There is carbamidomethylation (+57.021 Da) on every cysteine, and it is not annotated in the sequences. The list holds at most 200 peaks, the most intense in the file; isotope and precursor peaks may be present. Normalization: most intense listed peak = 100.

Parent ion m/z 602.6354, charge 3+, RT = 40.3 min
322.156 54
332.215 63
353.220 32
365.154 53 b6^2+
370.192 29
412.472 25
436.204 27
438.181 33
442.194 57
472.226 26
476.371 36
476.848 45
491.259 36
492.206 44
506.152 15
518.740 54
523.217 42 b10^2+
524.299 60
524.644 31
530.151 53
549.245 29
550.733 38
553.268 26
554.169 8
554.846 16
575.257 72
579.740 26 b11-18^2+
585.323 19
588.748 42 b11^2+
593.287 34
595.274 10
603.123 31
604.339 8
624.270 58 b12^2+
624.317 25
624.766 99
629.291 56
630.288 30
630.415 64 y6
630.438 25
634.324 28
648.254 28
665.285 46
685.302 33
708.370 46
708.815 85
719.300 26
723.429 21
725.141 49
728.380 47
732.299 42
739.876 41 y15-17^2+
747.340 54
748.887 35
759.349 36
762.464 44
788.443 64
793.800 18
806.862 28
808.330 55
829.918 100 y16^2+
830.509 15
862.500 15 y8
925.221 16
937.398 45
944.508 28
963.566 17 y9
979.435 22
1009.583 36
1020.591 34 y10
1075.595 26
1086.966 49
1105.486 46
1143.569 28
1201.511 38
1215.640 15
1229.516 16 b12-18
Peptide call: FYGHSHGGTTMAVSLLK 0.90
Monoisotopic mass: 1804.8930 Da; Share of listed intensity explained: 18%; Bond coverage: 8 of 16; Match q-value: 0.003; Residues the ladder does not order: Y2-H6, V13-K17

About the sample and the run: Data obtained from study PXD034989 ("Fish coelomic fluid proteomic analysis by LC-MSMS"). Proteolytic enzyme: trypsin. For these measurements the instrument was timsTOF Pro.